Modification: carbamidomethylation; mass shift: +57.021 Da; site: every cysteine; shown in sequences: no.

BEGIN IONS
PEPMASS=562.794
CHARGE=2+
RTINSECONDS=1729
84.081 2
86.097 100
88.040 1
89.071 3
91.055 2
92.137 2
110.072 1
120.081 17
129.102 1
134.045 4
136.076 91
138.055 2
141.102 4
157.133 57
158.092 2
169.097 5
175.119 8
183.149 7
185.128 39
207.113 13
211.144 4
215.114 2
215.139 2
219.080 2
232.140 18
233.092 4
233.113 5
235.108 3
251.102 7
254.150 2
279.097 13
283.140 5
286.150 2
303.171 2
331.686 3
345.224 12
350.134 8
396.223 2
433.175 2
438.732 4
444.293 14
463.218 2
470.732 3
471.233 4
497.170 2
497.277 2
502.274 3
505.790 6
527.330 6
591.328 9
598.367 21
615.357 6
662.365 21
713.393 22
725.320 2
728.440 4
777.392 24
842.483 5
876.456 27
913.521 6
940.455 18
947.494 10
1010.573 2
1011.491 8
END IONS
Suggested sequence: LAYDAM[+15.9949]VLGR
Confidence: 0.99
Not ruled out: nothing close
Bond coverage: 9 of 9
Source protein: 2,3-bisphosphoglycerate-independent phosphoglycerate mutase (gpmI, A3DBQ2)
Location: 200-209
Protein's organism: Acetivibrio thermocellus
Neutral mass: 1123.573 Da
Residues whose order the peaks leave open: none
Peaks accounted for:
86.097,imm L/I
88.040,imm D
136.076,imm Y
157.133,a2
158.092,y1-NH3
175.119,y1
185.128,b2
207.113,int. AY-CO
215.114,y2-NH3
219.080,int. AM[+15.9949]
232.140,y2
235.108,int. AY
251.102,int. YD-CO
279.097,int. YD
331.686,y6²⁺
345.224,y3
350.134,int. AYD
433.175,int. DAM[+15.9949]V
438.732,y8-CH4SO²⁺
444.293,y4
463.218,b4
470.732,y8²⁺
497.170,int. YDAM[+15.9949]
527.330,y5-CH4SO
591.328,y5
598.367,y6-CH4SO
662.365,y6
713.393,y7-CH4SO
777.392,y7
876.456,y8-CH4SO
940.455,y8
947.494,y9-CH4SO
1011.491,y9

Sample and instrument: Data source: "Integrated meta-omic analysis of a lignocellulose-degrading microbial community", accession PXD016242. Recorded for this sample: organism: SEM1b microbial consortium (Ruminiclostridium thermocellum, Coprothermobacter proteolyticus, Methanothermobacter thermautotrophicus and others); material: cells from culture; medium: spruce cellulose medium; time: 23 h. Proteins were proteolysed with trypsin. Acquisition details: instrument Q Exactive, fragmentation HCD.